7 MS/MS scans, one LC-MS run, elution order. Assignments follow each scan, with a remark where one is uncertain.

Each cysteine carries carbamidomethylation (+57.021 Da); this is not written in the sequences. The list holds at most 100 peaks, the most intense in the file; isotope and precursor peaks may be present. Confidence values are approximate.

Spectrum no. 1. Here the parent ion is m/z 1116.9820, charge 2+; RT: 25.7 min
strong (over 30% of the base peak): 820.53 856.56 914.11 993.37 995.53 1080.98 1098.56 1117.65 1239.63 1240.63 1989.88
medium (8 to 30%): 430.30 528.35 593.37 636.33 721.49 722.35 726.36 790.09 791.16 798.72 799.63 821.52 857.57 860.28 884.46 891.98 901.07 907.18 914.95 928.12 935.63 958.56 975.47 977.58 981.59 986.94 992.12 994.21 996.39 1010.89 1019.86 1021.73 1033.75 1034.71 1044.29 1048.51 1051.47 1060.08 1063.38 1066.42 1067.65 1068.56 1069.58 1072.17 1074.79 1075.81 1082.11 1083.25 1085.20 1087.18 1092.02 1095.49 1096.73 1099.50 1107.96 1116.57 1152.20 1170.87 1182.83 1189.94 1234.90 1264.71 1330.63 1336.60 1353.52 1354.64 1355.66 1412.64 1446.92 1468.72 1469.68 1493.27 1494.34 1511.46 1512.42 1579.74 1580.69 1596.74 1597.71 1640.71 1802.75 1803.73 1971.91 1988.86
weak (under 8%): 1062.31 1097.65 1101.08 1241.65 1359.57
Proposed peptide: IEYDDQNDGSCDVKYWPK via the M+1 peak, 99%
Mods: only the fixed ones | Organism: Equus caballus | Neutral mass: 2231.949 Da (M+1 peak) | Order not shown by the fragments: G9-S10, P17-K18
Peaks accounted for: 1239.63 is y10, 995.53 is y16 2+, 1240.63 is y10 isotope, 856.56 is y14 2+, 993.37 is b8, 820.53 is y6, 914.11 is y15 2+, 1989.88 is y16, 994.21 is b8 isotope, 721.49 is y5, 1060.08 is y17 2+, 1988.86 is b16, 1468.72 is y12, 593.37 is y4, 1412.64 is b12, 975.47 is b8-H2O, 1095.49 is y8, 1802.75 is b15, 636.33 is b5, 1579.74 is y13-NH3, 1803.73 is b15 isotope, 1469.68 is y12 isotope, 430.30 is y3, 1354.64 is y11, 821.52 is y6 isotope, 1580.69 is y13-NH3 isotope, 935.63 is y7, 1355.66 is y11 isotope, 1596.74 is y13, 722.35 is y5 isotope, 1971.91 is y16-H2O or b16-NH3

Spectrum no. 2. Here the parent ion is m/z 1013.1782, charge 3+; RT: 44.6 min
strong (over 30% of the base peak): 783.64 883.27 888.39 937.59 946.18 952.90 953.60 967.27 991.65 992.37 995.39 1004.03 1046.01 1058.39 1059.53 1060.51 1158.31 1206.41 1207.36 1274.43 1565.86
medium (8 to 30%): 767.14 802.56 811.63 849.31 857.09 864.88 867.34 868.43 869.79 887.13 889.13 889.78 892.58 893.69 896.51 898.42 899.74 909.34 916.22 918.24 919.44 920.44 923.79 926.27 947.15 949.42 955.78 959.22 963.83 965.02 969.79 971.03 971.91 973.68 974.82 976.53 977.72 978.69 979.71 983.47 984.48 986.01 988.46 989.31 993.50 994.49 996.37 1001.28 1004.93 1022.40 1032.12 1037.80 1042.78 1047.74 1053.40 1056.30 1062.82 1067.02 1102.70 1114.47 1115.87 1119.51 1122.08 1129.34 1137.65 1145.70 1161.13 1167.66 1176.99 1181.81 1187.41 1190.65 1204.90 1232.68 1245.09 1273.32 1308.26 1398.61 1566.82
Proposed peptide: no reliable match
Neutral mass: 3036.513 Da

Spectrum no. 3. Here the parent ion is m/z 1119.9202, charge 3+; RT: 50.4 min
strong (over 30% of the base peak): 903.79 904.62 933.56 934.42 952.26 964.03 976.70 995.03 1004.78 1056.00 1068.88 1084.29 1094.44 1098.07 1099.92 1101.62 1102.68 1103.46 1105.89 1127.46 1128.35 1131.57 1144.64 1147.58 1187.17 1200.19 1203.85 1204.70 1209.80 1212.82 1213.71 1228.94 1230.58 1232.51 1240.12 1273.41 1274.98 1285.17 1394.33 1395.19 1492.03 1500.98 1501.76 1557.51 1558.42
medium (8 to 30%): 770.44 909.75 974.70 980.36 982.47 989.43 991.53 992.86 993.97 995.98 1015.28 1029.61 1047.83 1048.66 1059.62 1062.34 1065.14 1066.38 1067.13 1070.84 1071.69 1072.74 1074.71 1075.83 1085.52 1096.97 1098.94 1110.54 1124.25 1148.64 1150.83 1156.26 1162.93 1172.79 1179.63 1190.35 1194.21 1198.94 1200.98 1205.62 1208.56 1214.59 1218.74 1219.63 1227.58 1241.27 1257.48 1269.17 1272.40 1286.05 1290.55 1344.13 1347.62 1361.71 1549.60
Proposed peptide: TLAHALGENLEQM(+15.99)PVVFEDVTLYQATILPK via the M+1 peak, 50%; alternatively TLAHALGENLEQMP(+15.99)VVFEDVTLYQATILPK via the M+1 peak, 10%
These differ only in where the modification sits.
Neutral mass: 3356.739 Da (M+1 peak)
Peaks accounted for, assuming the first: 1557.51 is b28 2+, 1500.98 is b27 2+, 1056.00 is b19 2+, 1147.58 is y10, 1212.82 is b22 2+, 1105.89 is b20 2+, 933.56 is y8, 1156.26 is b21 2+, 1148.64 is y10 isotope, 1361.71 is y12, 1029.61 is y9-NH3, 770.44 is y7

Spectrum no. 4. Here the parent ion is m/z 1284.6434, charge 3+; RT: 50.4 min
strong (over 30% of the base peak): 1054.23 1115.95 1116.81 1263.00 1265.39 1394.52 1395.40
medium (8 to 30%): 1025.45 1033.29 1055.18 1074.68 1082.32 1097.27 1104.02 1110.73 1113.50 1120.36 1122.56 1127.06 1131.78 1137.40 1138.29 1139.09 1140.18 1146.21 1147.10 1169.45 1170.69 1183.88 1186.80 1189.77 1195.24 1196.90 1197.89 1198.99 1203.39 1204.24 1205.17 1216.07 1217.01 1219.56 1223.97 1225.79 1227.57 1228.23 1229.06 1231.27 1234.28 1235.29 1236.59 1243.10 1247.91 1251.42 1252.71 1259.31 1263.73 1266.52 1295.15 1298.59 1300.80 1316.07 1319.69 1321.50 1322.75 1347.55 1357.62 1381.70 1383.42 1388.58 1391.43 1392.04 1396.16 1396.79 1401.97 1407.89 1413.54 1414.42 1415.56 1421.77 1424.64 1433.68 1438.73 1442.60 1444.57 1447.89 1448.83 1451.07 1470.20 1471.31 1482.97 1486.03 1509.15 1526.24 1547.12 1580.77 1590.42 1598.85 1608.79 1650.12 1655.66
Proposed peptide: unknown
Neutral mass: 3850.908 Da

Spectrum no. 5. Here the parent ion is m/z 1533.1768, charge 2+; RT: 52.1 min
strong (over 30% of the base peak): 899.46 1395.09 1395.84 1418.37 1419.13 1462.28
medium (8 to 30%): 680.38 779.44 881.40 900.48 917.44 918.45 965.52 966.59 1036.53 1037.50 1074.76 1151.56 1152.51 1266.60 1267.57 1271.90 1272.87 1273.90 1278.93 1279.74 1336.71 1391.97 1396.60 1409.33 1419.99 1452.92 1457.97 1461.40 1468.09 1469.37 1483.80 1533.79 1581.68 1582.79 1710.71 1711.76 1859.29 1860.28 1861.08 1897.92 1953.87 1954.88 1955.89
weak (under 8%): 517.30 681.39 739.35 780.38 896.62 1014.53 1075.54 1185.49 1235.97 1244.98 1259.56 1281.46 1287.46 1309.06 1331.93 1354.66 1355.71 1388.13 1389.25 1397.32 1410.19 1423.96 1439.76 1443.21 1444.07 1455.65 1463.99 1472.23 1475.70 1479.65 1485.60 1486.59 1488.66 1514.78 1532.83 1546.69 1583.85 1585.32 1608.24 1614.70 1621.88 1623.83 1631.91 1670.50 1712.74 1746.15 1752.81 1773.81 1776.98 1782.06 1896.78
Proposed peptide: AASPSELTCPPGWEWEDDAWVYDINR via the M+1 peak, 99%
Mods: only the fixed ones | Organism: Equus caballus | Neutral mass: 3064.339 Da (M+1 peak) | Order not shown by the fragments: A1-S3, P4-C9, G12-W13, W15-E16, D23-R26
Peaks accounted for: 1418.37 is y23 2+, 899.46 is b9-H2O, 1074.76 is y17 2+, 779.44 is y6, 917.44 is b9, 965.52 is y7, 680.38 is y5, 1953.87 is y15, 1582.79 is y12 isotope, 1711.76 is y13 isotope, 1581.68 is y12, 1954.88 is y15 isotope, 1266.60 is y10, 1151.56 is y9, 1710.71 is y13, 1036.53 is y8, 918.45 is b9 isotope, 1037.50 is y8 isotope, 966.59 is y7 isotope, 1409.33 is y23-H2O 2+, 900.48 is b9-H2O isotope, 1152.51 is y9 isotope, 1483.80 is b14, 1336.71 is b13-H2O, 1267.57 is y10 isotope, 739.35 is b8-H2O, 1354.66 is b13, 1355.71 is b13 isotope, 780.38 is y6 isotope, 517.30 is y4, 681.39 is y5 isotope, 1014.53 is b10, 1455.65 is a14

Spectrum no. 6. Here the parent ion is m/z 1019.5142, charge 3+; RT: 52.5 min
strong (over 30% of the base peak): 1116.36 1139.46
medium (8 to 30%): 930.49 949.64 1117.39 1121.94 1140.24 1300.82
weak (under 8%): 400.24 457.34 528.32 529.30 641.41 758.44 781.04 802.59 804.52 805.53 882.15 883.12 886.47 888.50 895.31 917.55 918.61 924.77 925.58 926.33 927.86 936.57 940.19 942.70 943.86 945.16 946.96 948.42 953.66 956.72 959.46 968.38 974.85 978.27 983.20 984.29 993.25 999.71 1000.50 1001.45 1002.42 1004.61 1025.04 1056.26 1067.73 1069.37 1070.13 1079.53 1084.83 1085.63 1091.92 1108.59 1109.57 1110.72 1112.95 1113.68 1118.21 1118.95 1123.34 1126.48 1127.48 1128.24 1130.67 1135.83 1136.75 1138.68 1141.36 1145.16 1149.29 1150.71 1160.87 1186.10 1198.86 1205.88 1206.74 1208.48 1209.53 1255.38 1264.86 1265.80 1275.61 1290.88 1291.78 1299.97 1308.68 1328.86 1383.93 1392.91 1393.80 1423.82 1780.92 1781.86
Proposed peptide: NEPLASYLGYTVN(+0.98)SATVSGDVLYIAGQPR, 70%; alternatively NEPLASYLGYTVNSATVSGDVLYIAGQPR via the M+1 peak, 15%
The extra dalton could be deamidation or an isotope peak.
Organism: Equus caballus | Neutral mass: 3055.521 Da
Peaks accounted for, assuming the first: 1300.82 is b25 2+, 924.77 is y18 2+, 457.34 is y4, 804.52 is y7, 1108.59 is b10, 528.32 is y5, 888.50 is b8, 917.55 is y8, 641.41 is y6, 1109.57 is b10 isotope, 400.24 is y3, 999.71 is y9-NH3, 805.53 is y7 isotope, 918.61 is y8 isotope, 529.30 is y5 isotope

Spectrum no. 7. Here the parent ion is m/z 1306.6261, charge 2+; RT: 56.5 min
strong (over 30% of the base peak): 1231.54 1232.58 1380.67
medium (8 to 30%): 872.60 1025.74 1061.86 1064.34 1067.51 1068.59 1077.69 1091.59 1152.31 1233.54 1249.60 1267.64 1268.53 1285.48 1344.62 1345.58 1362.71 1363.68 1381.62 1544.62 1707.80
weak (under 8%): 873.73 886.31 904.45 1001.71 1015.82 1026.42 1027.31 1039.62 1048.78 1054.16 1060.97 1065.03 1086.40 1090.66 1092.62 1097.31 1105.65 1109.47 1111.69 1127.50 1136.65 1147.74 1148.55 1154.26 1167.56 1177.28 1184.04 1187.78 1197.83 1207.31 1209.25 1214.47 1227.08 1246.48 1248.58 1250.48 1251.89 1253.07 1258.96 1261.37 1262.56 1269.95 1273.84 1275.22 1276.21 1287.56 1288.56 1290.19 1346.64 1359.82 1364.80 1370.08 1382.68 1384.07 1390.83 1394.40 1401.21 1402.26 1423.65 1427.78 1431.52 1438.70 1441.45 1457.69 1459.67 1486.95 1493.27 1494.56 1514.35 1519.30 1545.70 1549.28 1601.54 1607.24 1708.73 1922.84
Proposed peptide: SDVQM(+15.99)LDVYSLIPFDNPDGGVWK via the M+1 peak, 90%
Mods: oxidation on M5 | Organism: Equus caballus | Neutral mass: 2611.238 Da (M+1 peak) | Order not shown by the fragments: S1-Q4, M5-V8, P13-D15, N16-K23
Peaks accounted for: 1231.54 is y11, 1232.58 is y11 isotope, 1380.67 is b12, 1381.62 is b12 isotope, 1362.71 is b12-H2O, 1344.62 is y12, 1267.64 is b11, 1345.58 is y12 isotope, 1268.53 is b11 isotope, 1544.62 is y14, 1091.59 is y19 2+, 1249.60 is b11-H2O, 1707.80 is y15, 1363.68 is b12-H2O isotope, 1067.51 is b9, 872.60 is y8, 1545.70 is y14 isotope, 1708.73 is y15 isotope, 1459.67 is b13-H2O, 904.45 is b8, 873.73 is y8 isotope, 886.31 is b8-H2O, 1457.69 is y13

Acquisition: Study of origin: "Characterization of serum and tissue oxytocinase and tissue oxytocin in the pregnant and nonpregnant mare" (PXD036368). Derived from Equus caballus. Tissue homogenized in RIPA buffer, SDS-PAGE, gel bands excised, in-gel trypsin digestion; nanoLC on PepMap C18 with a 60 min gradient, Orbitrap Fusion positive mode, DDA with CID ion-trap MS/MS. Peptides were generated by digestion with trypsin. The measurements were made on Orbitrap Fusion. Fragment tolerance: 0.5 m/z.